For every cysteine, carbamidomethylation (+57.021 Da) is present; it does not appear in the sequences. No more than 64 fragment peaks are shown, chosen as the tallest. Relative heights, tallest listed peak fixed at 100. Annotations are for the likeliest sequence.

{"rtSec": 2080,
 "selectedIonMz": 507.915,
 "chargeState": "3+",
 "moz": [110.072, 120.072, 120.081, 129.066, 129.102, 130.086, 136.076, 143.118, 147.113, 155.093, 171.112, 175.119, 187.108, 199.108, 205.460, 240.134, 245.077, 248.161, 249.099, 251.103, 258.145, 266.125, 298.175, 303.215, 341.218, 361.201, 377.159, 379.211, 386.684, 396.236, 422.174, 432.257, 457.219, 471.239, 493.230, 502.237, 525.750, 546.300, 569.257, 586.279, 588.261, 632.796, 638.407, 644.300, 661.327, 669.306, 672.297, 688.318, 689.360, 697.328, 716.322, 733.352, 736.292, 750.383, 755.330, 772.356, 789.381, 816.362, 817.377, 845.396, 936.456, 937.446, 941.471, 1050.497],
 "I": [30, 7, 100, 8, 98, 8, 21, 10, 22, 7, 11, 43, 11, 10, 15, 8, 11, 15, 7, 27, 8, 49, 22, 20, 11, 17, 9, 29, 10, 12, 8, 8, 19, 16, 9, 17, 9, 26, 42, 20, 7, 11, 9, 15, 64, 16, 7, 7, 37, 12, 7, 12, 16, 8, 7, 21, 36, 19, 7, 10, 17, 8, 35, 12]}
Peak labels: y1 +R at 175.119 | y2 +K at 303.215 | y3 +E at 432.257 | y4 +N at 546.300 | y5 +D at 661.327 | y6 +Q at 789.381 | y7 +F at 936.456 | y8 +N at 1050.497 | y8++ at 525.750 | y10++ +DV at 632.796 | y11++ +E at 697.328 | b2 +KE at 258.145 | b5 +DVN at 586.279 | b6 +F at 733.352 | y5-NH3 at 644.300 | y6-NH3 at 772.356 | y6-NH3++ at 386.684 | y11-H2O++ at 688.318 | b2-H2O at 240.134 | b5-NH3 at 569.257 | b6-NH3 at 716.322 | precursor-NH3+++ at 502.237 | int(ED) at 245.077 | Imm-F at 120.081
Match: KEDVNFQDNEKR (prob. 0.99)
Modified residues: none
Elemental formula: C63H100N20O24
Intensity explained: 44%
Bond coverage: 10 of 11
Neutral mass: 1520.723 Da

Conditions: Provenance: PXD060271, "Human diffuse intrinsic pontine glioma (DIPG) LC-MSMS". Organism(s): Homo sapiens. The digesting enzyme was trypsin. Fragmentation by HCD; spectra measured on Q Exactive HF.